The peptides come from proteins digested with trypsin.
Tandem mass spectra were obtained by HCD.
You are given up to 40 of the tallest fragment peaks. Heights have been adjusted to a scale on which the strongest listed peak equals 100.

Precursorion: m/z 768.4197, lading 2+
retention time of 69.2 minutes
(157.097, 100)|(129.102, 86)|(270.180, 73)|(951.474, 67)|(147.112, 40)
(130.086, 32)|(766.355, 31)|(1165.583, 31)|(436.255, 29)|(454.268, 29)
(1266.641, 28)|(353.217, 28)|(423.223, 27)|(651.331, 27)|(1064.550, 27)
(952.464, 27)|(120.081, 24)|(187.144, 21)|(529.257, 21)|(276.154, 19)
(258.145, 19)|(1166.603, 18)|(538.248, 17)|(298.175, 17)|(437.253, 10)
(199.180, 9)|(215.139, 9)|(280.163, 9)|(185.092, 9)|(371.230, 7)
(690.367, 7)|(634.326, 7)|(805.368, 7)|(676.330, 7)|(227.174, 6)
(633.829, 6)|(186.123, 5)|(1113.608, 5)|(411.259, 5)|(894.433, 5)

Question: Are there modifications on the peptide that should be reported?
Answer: Yes. To report: carbamylation on the N-terminus.

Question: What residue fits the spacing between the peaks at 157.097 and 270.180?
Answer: The residue matching the gap of 113.083 is leucine or isoleucine (L/I), residue mass 113.084.

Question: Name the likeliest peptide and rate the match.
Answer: (carb)-LLTTIGKDLDFEK
Conf.: secure, 99%

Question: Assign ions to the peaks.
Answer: [(157.097, "b1"), (129.102, "a1"), (270.180, "b2"), (951.474, "y8"), (147.112, "y1"), (130.086, "y1-NH3"), (766.355, "y6"), (454.268, "b4-H2O"), (1266.641, "y11"), (353.217, "b3-H2O"), (423.223, "y3"), (651.331, "y5"), (1064.550, "y9"), (120.081, "imm(F)"), (187.144, "internal-LT-CO"), (276.154, "y2"), (258.145, "y2-H2O"), (538.248, "y4"), (215.139, "internal-LT"), (371.230, "b3"), (690.367, "y12(2+)"), (634.326, "y11(2+) 13C"), (633.829, "y11(2+)"), (186.123, "internal-GK"), (1113.608, "b10")]

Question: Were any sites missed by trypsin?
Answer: Count: 1. Location: after K7.

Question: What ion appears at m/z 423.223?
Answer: m/z 423.223, ion y3, the last 3 residues (FEK), charge 1+.

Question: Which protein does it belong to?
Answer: Eukaryotic translation initiation factor 4 gamma 3 (EIF4G3, O43432), residues 932 to 944 (other genes whose proteins hold it: 1).